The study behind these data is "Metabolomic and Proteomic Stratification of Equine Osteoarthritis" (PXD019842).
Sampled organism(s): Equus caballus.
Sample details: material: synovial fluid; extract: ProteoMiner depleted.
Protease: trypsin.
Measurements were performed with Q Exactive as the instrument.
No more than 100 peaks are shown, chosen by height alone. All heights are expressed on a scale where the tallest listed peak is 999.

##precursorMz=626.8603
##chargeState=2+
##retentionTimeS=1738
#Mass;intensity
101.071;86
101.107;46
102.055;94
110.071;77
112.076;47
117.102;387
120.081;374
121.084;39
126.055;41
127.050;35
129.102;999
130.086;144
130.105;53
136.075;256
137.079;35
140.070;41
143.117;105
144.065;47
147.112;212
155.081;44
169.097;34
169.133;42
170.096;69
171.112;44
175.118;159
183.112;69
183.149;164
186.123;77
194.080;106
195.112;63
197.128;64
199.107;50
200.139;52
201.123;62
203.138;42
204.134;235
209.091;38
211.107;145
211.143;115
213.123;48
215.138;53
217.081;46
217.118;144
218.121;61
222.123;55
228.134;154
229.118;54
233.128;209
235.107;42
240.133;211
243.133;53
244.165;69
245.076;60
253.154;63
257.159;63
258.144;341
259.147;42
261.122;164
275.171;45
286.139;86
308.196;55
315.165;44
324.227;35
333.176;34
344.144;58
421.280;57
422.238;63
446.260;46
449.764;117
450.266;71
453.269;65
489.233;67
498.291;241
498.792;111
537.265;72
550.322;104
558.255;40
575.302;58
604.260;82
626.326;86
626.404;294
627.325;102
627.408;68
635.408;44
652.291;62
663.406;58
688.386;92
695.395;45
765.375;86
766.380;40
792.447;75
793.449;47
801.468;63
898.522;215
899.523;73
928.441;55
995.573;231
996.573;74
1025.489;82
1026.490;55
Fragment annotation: 147.112 [y1 +K], 204.134 [y2 +G], 333.176 [y3 +E], 446.260 [y4 +L], 575.302 [y5 +E], 688.386 [y6 +L], 801.468 [y7 +L], 898.522 [y8 +P], 449.764 [y8++], 995.573 [y9 +P], 498.291 [y9++], 258.144 [b2 +KE], 129.102 [y1-H2O], 130.086 [y1-NH3], 186.123 [y2-H2O], 315.165 [y3-H2O], 240.133 [b2-H2O], 101.107 [a1], 308.196 [internal PPL], 324.227 [internal PLL], 421.280 [internal PPLL], 453.269 [internal PLLE], 550.322 [internal PPLLE], 663.406 [internal PPLLEL], 695.395 [internal PLLELE], 102.055 [Imm-E], 130.105 [y1-H2O 13C], 259.147 [b2 13C], 450.266 [y8++ 13C], 498.792 [y9++ 13C], 899.523 [y8 13C], 996.573 [y9 13C]
First choice: KEPPLLELEGK
Conf.: 0.99
Elemental formula: C57H97N13O18
Intensity explained: 42%
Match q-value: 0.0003
Observed mass: 1251.706 Da
Stretches of unproven order: K1-E2